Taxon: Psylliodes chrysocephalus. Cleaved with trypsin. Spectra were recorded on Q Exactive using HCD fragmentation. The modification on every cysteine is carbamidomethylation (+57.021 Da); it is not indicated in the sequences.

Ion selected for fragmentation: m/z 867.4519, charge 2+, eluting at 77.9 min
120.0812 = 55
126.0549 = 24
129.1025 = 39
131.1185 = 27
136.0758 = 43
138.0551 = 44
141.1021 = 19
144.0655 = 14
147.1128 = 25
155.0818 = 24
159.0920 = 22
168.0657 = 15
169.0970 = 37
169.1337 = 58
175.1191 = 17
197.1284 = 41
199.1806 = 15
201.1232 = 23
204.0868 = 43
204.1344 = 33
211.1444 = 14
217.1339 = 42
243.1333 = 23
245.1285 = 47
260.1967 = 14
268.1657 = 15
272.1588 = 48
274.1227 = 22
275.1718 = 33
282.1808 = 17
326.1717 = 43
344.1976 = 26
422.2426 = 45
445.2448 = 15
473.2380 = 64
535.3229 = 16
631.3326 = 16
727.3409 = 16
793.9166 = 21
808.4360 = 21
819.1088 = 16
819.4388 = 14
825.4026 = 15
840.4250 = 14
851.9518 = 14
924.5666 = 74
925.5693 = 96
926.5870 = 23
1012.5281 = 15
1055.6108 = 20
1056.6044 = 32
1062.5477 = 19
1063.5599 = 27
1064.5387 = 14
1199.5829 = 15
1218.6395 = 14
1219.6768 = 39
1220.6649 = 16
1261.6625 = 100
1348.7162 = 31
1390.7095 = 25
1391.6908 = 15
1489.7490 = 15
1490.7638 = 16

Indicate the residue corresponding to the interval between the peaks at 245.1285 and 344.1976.
Peak-to-peak difference 99.0691; matches valine (V), residue mass 99.0684.

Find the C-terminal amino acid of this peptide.
It is lysine (K).

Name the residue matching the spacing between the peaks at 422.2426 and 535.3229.
The gap comes to 113.0803. The residue that fits is leucine or isoleucine (L/I), residue mass 113.0841.

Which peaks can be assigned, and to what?
120.0812 [F immonium]; 129.1025 [y1-H2O]; 147.1128 [y1]; 204.1344 [y2]; 217.1339 [a2]; 245.1285 [b2]; 275.1718 [y3]; 326.1717 [internal PVE]; 344.1976 [b3]; 422.2426 [y4]; 445.2448 [a4]; 473.2380 [b4]; 535.3229 [y5]; 631.3326 [y11^2]; 727.3409 [internal PDQLCL]; 793.9166 [y14^2]; 808.4360 [y7]; 1199.5829 [b10]; 1261.6625 [y11]; 1390.7095 [y12]

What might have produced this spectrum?
#1 FPVEPDQLCLIFAGK | 0.99

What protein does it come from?
Ubiquilin-like protein (PSYICH_LOCUS4420, A0A9P0GA81), residues 63 to 77.